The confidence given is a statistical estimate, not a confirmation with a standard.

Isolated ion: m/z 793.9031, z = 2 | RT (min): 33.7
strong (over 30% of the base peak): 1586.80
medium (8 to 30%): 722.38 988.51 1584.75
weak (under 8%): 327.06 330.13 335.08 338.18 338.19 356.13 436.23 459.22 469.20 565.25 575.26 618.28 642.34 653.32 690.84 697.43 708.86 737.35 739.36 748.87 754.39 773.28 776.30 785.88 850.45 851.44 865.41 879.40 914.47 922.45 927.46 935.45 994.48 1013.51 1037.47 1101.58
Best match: GNDSLIHQGDLVYR
Reliability: fair, 75%
Neutral mass: 1585.792 Da
Peak annotations: [(338.18, "y2+"), (356.13, "b4-H2O+"), (469.20, "b5-H2O+"), (642.34, "y11-NH3++"), (722.38, "y6+"), (737.35, "b7+"), (850.45, "y7+"), (865.41, "b8+"), (922.45, "b9+"), (1037.47, "b10+"), (1586.80, "precursor+")]

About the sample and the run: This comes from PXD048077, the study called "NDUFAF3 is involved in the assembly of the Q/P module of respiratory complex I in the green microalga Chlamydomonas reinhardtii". Derived from Chlamydomonas reinhardtii. The sample: material: purified mitochondria; extract: immunoprecipitation eluate. Peptides were produced with trypsin as the protease. Instrument | Q Exactive.